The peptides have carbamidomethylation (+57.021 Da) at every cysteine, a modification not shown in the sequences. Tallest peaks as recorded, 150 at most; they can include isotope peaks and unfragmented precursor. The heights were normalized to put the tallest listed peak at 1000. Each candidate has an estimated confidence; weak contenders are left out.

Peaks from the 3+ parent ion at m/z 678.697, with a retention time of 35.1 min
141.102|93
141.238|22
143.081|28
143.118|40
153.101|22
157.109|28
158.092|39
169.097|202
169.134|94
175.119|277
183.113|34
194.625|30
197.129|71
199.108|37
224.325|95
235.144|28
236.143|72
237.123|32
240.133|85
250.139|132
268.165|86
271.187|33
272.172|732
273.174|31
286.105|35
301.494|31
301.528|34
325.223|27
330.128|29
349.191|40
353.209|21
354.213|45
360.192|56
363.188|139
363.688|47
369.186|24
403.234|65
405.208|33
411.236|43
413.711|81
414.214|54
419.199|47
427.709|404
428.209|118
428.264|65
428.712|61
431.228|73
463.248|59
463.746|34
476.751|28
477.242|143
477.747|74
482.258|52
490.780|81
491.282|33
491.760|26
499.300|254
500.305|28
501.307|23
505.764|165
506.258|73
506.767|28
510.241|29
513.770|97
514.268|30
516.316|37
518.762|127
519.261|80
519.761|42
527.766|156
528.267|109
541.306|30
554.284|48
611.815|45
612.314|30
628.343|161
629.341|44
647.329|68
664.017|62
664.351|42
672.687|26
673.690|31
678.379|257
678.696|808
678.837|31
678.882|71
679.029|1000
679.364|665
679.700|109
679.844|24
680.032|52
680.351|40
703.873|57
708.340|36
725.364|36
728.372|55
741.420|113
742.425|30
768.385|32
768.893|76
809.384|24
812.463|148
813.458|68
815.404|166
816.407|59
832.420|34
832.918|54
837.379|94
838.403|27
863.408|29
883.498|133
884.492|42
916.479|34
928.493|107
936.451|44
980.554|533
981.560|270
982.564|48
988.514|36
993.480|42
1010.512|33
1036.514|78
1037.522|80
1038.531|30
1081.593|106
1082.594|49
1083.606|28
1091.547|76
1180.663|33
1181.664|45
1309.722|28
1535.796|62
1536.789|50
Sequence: RRGEPEEVTPAALEAGPVR
How sure: very high
Explained intensity: 69%
Cleavages seen: 15 of 18
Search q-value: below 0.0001
Stretches of unproven order: P5-E6, P17-V18
Assignments: precursor+++ iso1 at 679.029, precursor+++ at 678.696, precursor+++ iso2 at 679.364, y10 at 980.554, b7++ at 427.709, y1 at 175.119, y10 iso1 at 981.560, y5 at 499.300, internal-PA at 169.097, y6 at 628.343, b9++ at 527.766, y8 at 812.463, b8++ at 477.242, b6++ at 363.188, y9 at 883.498, b4++ at 250.139, b9-H2O++ at 518.762, b7++ iso1 at 428.209, y7 at 741.420, precursor+++ iso3 at 679.700, b9++ iso1 at 528.267, y11 at 1081.593, b7-NH3 at 837.379, internal-PV-CO at 169.134, internal-PA-CO at 141.102, internal-PAA at 240.133, y10++ at 490.780, b9-H2O iso1 at 1037.522, b9-H2O++ iso1 at 519.261, b9-H2O at 1036.514, b8++ iso1 at 477.747, internal-PV at 197.129, y8 iso1 at 813.458, b12++ at 647.329, y4 at 428.264, b14 at 1535.796, b7++ iso2 at 428.712, b13++ at 703.873, y16++ at 832.918, y10-NH3++ at 482.258, b14 iso1 at 1536.789, y11 iso1 at 1082.594, y10 iso2 at 982.564, b6++ iso1 at 363.688, b7-NH3++ at 419.199, y3-NH3 at 354.213, y12 iso1 at 1181.664, b11++ at 611.815, y6 iso1 at 629.341, b8-NH3 at 936.451, y4-NH3 at 411.236, b9-H2O++ iso2 at 519.761, y1-NH3 at 158.092, internal-TP at 199.108, b6 at 725.364, b6-NH3 at 708.340, b16++ at 832.420, y12 at 1180.663, y10++ iso1 at 491.282, b14++ at 768.385, b11++ iso1 at 612.314, y7 iso1 at 742.425, y11++ at 541.306, b9-H2O iso2 at 1038.531, internal-AA at 143.081, y11 iso2 at 1083.606, b2++ at 157.109, y5 iso1 at 500.305, y13 at 1309.722, precursor-H2O+++ at 672.687, b3-NH3 at 353.209

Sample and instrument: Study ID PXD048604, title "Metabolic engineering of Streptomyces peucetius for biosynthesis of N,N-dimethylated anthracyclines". The biological material was derived from Streptomyces peucetius subsp. caesius. Cleaved with trypsin. Instrument: Q Exactive HF; fragmentation: HCD.